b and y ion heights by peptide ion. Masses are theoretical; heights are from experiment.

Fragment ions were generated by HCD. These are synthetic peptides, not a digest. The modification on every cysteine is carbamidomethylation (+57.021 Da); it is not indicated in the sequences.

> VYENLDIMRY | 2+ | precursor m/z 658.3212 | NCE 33
moz 182.0812; h 30; annotation y1
moz 263.1390; h 619; annotation b2
moz 338.1823; h 190; annotation y2
moz 392.1816; h 100; annotation b3
moz 469.2228; h 330; annotation y3
moz 506.2245; h 50; annotation b4
moz 582.3068; h 609; annotation y4
moz 619.3086; h 30; annotation b5
moz 697.3338; h 719; annotation y5
moz 810.4178; h 290; annotation y6
moz 924.4608; h 649; annotation y7
moz 1053.5034; h 999; annotation y8
moz 1216.5667; h 250; annotation y9

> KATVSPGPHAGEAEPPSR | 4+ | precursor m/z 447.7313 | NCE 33
moz 175.1190; h 210; annotation y1
moz 180.1055; h 20; annotation y3++
moz 200.1394; h 90; annotation b2
moz 228.6319; h 609; annotation y4++
moz 262.1510; h 70; annotation y2
moz 301.1870; h 20; annotation b3
moz 359.2037; h 779; annotation y3
moz 400.2554; h 80; annotation b4
moz 438.2403; h 210; annotation b9++
moz 456.2565; h 999; annotation y4
moz 473.7589; h 100; annotation b10++
moz 487.2875; h 60; annotation b5
moz 502.2696; h 120; annotation b11++
moz 566.7909; h 589; annotation b12++
moz 602.3094; h 330; annotation b13++
moz 641.3617; h 30; annotation b7
moz 666.8307; h 90; annotation b14++
moz 875.4734; h 50; annotation b9
moz 946.5105; h 20; annotation b10

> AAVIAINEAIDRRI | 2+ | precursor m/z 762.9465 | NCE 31
moz 242.1499; h 575; annotation b3
moz 288.2030; h 91; annotation y2
moz 355.2340; h 182; annotation b4
moz 426.2711; h 424; annotation b5
moz 444.3041; h 999; annotation y3
moz 539.3552; h 121; annotation b6
moz 585.8331; h 121; annotation y10++
moz 642.3751; h 151; annotation y11++
moz 691.9094; h 121; annotation y12++
moz 697.3992; h 212; annotation b13++
moz 743.4523; h 61; annotation y6
moz 782.4407; h 91; annotation b8
moz 853.4778; h 91; annotation b9
moz 1081.5887; h 91; annotation b11
moz 1170.6589; h 91; annotation y10

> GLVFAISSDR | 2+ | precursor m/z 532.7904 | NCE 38
moz 171.1128; h 509; annotation b2
moz 175.1190; h 440; annotation y1
moz 270.1812; h 260; annotation b3
moz 290.1459; h 40; annotation y2
moz 377.1779; h 120; annotation y3
moz 417.2496; h 10; annotation b4
moz 464.2100; h 519; annotation y4
moz 488.2867; h 20; annotation b5
moz 577.2940; h 609; annotation y5
moz 648.3311; h 879; annotation y6
moz 795.3995; h 999; annotation y7
moz 894.4680; h 170; annotation y8

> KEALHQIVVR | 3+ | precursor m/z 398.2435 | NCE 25
moz 175.1190; h 290; annotation y1
moz 187.1315; h 40; annotation y3++
moz 243.6736; h 20; annotation y4++
moz 258.1448; h 50; annotation b2
moz 274.1874; h 240; annotation y2
moz 290.1661; h 390; annotation b5++
moz 307.7029; h 100; annotation y5++
moz 329.1819; h 20; annotation b3
moz 354.1954; h 480; annotation b6++
moz 373.2558; h 869; annotation y3
moz 376.2323; h 649; annotation y6++
moz 410.7374; h 100; annotation b7++
moz 432.7743; h 170; annotation y7++
moz 442.2660; h 170; annotation b4
moz 460.2716; h 60; annotation b8++
moz 468.2929; h 529; annotation y8++
moz 486.3398; h 989; annotation y4
moz 532.8142; h 999; annotation y9++
moz 579.3250; h 320; annotation b5
moz 614.3984; h 649; annotation y5
moz 707.3835; h 40; annotation b6
moz 751.4573; h 100; annotation y6
moz 864.5414; h 20; annotation y7

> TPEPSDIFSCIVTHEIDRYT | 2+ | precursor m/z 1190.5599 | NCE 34
moz 199.1077; h 484; annotation b2
moz 328.1503; h 412; annotation b3
moz 439.2299; h 577; annotation y3
moz 512.2351; h 72; annotation b5
moz 554.2569; h 155; annotation y4
moz 627.2620; h 360; annotation b6
moz 667.3409; h 258; annotation y5
moz 740.3461; h 144; annotation b7
moz 747.3563; h 82; annotation y12++
moz 796.3835; h 278; annotation y6
moz 820.8905; h 103; annotation y13++
moz 887.4146; h 72; annotation b8
moz 933.4424; h 474; annotation y7
moz 1026.9884; h 999; annotation y17++
moz 1034.4901; h 793; annotation y8
moz 1091.5096; h 124; annotation y18++
moz 1133.5586; h 546; annotation y9
moz 1140.0361; h 155; annotation y19++
moz 1246.6426; h 237; annotation y10
moz 1406.6732; h 288; annotation y11
moz 1493.7053; h 669; annotation y12
moz 1640.7737; h 618; annotation y13
moz 1753.8578; h 196; annotation y14

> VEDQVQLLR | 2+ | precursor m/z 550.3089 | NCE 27
moz 175.1190; h 150; annotation y1
moz 229.1183; h 519; annotation b2
moz 288.2030; h 140; annotation y2
moz 344.1452; h 110; annotation b3
moz 378.7400; h 10; annotation y6++
moz 401.2871; h 180; annotation y3
moz 436.2534; h 40; annotation y7++
moz 472.2038; h 130; annotation b4
moz 500.7747; h 30; annotation y8++
moz 529.3456; h 500; annotation y4
moz 571.2722; h 60; annotation b5
moz 628.4141; h 340; annotation y5
moz 699.3308; h 20; annotation b6
moz 756.4727; h 170; annotation y6
moz 812.4149; h 20; annotation b7
moz 871.4996; h 999; annotation y7
moz 925.4989; h 10; annotation b8
moz 1000.5422; h 190; annotation y8